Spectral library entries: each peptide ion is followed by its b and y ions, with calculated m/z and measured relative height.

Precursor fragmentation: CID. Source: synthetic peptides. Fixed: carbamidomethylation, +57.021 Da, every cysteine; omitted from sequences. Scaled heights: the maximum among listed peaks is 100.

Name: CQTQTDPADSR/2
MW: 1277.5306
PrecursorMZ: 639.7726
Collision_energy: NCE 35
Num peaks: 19
262.151 28 y2
273.138 4 y5^2
289.096 38 b2
377.178 10 y3
381.175 1 y7^2
390.144 8 b3
445.204 3 y8^2
448.215 3 y4
518.203 20 b4
545.268 100 y5
559.757 18 y10^2
660.295 30 y6
734.277 65 b6
761.342 47 y7
831.330 1 b7
889.401 33 y8
990.449 71 y9
1017.394 21 b9
1104.426 6 b10

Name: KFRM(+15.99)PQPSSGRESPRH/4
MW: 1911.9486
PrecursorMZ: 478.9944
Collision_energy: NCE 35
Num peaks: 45
156.077 1 y1
216.640 1 b3^2
226.125 1 b5^3
248.635 1 y4^2
261.140 1 y6^3
276.171 1 b2
290.157 1 b4^2
301.162 1 b7^3
312.178 1 y2
313.156 1 y5^2
330.173 1 b8^3
338.684 3 b5^2
359.183 1 b9^3
370.520 8 y10^3
378.190 1 b10^3
391.207 1 y6^2
402.713 11 b6^2
409.231 1 y3
413.206 1 y11^3
419.718 1 y7^2
430.224 1 b11^3
451.239 1 b7^2
463.234 82 y8^2
473.238 1 b12^3
494.569 1 y13^3
496.263 1 y4
502.249 1 b13^3
506.750 3 y9^2
534.600 1 b14^3
538.271 1 b9^2
546.602 11 y14^3
555.276 71 y10^2
579.307 1 b4
586.634 10 b15^3
595.625 100 y15^3
619.305 2 y11^2
625.305 1 y5
667.832 3 y12^2
676.360 1 b5
709.354 1 b12^2
741.349 1 y13^2
752.870 1 b13^2
801.396 1 b14^2
804.419 1 b6
819.400 1 y14^2

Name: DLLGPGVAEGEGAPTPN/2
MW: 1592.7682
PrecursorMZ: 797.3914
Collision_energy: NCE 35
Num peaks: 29
229.118 2 b2
230.114 16 y2
331.161 2 y3
342.202 17 b3
399.224 7 b4
428.214 43 y4
496.277 1 b5
499.251 11 y5
553.298 2 b6
556.273 29 y6
652.366 74 b7
685.315 8 y7
723.404 21 b8
742.337 47 y8
852.446 37 b9
871.379 26 y9
909.468 7 b10
942.416 100 y10
1038.510 46 b11
1041.485 2 y11
1095.532 13 b12
1098.506 1 y12
1166.569 70 b13
1195.559 17 y13
1252.580 77 y14
1263.622 1 b14
1364.669 78 b15
1365.664 40 y15
1461.722 1 b16

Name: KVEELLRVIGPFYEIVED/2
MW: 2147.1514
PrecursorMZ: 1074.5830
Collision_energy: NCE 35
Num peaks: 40
357.213 1 b3
362.156 1 y3
475.240 1 y4
486.256 1 b4
569.353 5 b10^2
599.340 3 b5
604.282 3 y5
617.880 1 b11^2
691.414 5 b12^2
712.424 6 b6
718.875 1 y12^2
767.346 5 y6
772.945 6 b13^2
775.417 2 y13^2
837.467 67 b14^2
868.525 21 b7
894.009 85 b15^2
896.480 3 y15^2
914.414 3 y7
943.543 100 b16^2
967.594 50 b8
1008.064 77 b17^2
1010.536 3 y17^2
1011.467 24 y8
1068.488 1 y9
1080.678 81 b9
1137.699 62 b10
1181.573 10 y10
1234.752 2 b11
1280.641 3 y11
1381.820 10 b12
1436.742 8 y12
1544.884 9 b13
1549.826 4 y13
1662.910 3 y14
1673.926 6 b14
1787.010 3 b15
1791.953 2 y15
1886.079 1 b16
1920.995 1 y16

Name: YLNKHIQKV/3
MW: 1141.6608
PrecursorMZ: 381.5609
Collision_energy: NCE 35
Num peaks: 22
118.086 3 y1
244.166 13 y4^2
246.181 8 y2
260.150 1 b4^2
277.155 20 b2
312.695 16 y5^2
328.679 15 b5^2
374.240 7 y3
376.742 2 y6^2
385.221 1 b6^2
391.198 2 b3
433.764 100 y7^2
449.251 13 b7^2
487.324 19 y4
490.306 70 y8^2
513.298 31 b8^2
519.293 2 b4
624.383 8 y5
656.352 3 b5
752.478 2 y6
769.436 3 b6
897.494 3 b7

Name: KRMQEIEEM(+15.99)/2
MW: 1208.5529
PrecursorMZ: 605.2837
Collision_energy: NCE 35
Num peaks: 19
285.203 5 b2
295.096 15 y2
337.176 1 b5^2
393.718 4 b6^2
416.244 4 b3
424.138 6 y3
458.239 12 b7^2
522.761 100 b8^2
537.222 15 y4
541.236 2 y8^2
544.302 17 b4
666.265 3 y5
673.345 34 b5
786.429 76 b6
794.324 2 y6
915.472 82 b7
925.364 6 y7
1044.514 41 b8
1081.465 7 y8

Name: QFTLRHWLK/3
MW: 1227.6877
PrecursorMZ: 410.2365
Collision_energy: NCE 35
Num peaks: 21
147.113 23 y1
223.642 1 y3^2
260.197 6 y2
276.134 8 b2
292.171 2 y4^2
323.687 2 b5^2
370.222 10 y5^2
377.182 3 b3
392.217 14 b6^2
426.764 8 y6^2
446.276 11 y3
477.288 96 y7^2
485.256 7 b7^2
490.266 2 b4
541.798 100 b8^2
550.822 43 y8^2
583.335 6 y4
646.367 1 b5
783.426 1 b6
852.520 1 y6
953.568 1 y7

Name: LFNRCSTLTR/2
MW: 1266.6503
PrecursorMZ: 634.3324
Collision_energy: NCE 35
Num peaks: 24
261.160 20 b2
276.167 19 y2
289.169 3 y5^2
346.171 4 b5^2
369.184 6 y6^2
375.203 10 b3
389.251 25 y3
440.211 6 b7^2
447.235 13 y7^2
490.298 12 y4
504.256 35 y8^2
531.304 33 b4
547.277 19 b9^2
577.330 100 y5
577.790 56 y9^2
691.334 17 b5
737.361 43 y6
778.366 13 b6
879.414 21 b7
893.462 11 y7
992.498 43 b8
1007.505 11 y8
1093.546 45 b9
1154.573 3 y9

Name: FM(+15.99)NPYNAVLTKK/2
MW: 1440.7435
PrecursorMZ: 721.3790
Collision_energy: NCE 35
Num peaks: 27
275.208 4 y2
295.111 30 b2
330.226 1 y6^2
376.255 10 y3
387.248 1 y7^2
409.154 15 b3
468.779 2 y8^2
489.340 20 y4
506.207 1 b4
517.306 10 y9^2
574.327 27 y10^2
588.408 10 y5
647.845 18 y11^2
648.326 18 b11^2
659.445 16 y6
669.270 2 b5
773.488 12 y7
783.313 4 b6
854.350 5 b7
936.551 15 y8
953.419 9 b8
1033.604 100 y9
1066.503 8 b9
1147.647 74 y10
1167.550 4 b10
1294.682 1 y11
1295.645 3 b11

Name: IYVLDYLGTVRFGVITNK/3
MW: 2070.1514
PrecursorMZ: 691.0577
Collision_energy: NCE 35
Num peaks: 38
238.147 1 y4^2
261.156 1 y2
277.155 11 b2
316.192 1 y6^2
362.203 1 y3
376.223 7 b3
467.777 1 y8^2
475.287 1 y4
489.307 2 b4
517.311 1 y9^2
567.835 3 y10^2
574.356 1 y5
596.346 9 y11^2
604.334 2 b5
631.377 1 y6
647.364 3 b11^2
652.888 2 y12^2
720.898 1 b12^2
734.420 7 y13^2
749.409 1 b13^2
767.397 1 b6
778.446 2 y7
791.933 25 y14^2
848.475 43 y15^2
855.485 1 b15^2
880.482 2 b7
898.009 100 y16^2
906.009 1 b16^2
934.547 1 y8
937.503 1 b8
979.541 9 y17^2
1033.615 1 y9
1038.551 1 b9
1134.663 1 y10
1137.619 1 b10
1293.720 1 b11
1304.769 1 y12
1440.789 1 b12

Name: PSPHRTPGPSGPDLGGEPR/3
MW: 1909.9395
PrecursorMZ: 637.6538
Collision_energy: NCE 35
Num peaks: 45
185.092 2 b2
201.111 2 y3^2
210.106 1 b4^2
258.132 5 y5^2
272.172 97 y2
282.145 2 b3
288.156 4 b5^2
372.188 5 y7^2
387.206 4 b7^2
401.214 6 y3
415.717 13 b8^2
419.204 6 b4
420.714 17 y8^2
449.225 9 y9^2
458.236 15 y4
464.243 15 b9^2
492.741 28 y10^2
515.257 34 y5
536.270 25 b11^2
541.267 18 y11^2
569.778 8 y12^2
575.305 22 b5
584.797 77 b12^2
618.304 100 y13^2
628.341 82 y6
668.828 14 y14^2
676.353 22 b6
727.363 9 b15^2
743.368 14 y7
746.879 24 y15^2
773.405 9 b7
830.427 17 b8
840.421 32 y8
868.921 5 b18^2
897.442 12 y9
927.480 3 b9
984.474 10 y10
1014.512 7 b10
1071.533 6 b11
1081.527 2 y11
1138.549 3 y12
1168.586 1 b12
1235.601 2 y13
1283.613 1 b13
1336.649 1 y14

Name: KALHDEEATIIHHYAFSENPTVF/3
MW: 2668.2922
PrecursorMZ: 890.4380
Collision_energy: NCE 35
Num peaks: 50
265.155 1 y2
283.158 1 b5^2
313.223 1 b3
366.202 1 y3
412.201 1 b7^2
447.719 1 b8^2
450.282 1 b4
463.255 6 y4
498.243 1 b9^2
554.785 1 b10^2
565.309 1 b5
577.298 1 y5
611.327 2 b11^2
656.304 1 y11^2
679.857 1 b12^2
694.352 1 b6
706.341 1 y6
724.833 1 y12^2
748.386 4 b13^2
781.375 4 y13^2
793.373 7 y7
823.394 6 b7
829.918 100 b14^2
865.436 11 b15^2
894.432 1 b8
923.960 1 y16^2
938.971 20 b16^2
940.441 7 y8
982.487 4 b17^2
988.481 1 y17^2
995.479 1 b9
1011.478 1 y9
1047.008 25 b18^2
1104.029 85 b19^2
1108.563 2 b10
1110.516 1 y19^2
1152.556 1 b20^2
1174.542 1 y10
1179.045 1 y20^2
1203.080 10 b21^2
1221.647 2 b11
1235.587 1 y21^2
1252.614 2 b22^2
1271.106 1 y22^2
1311.600 1 y11
1358.706 1 b12
1448.659 1 y12
1561.743 1 y13
1658.828 1 b14
1729.866 1 b15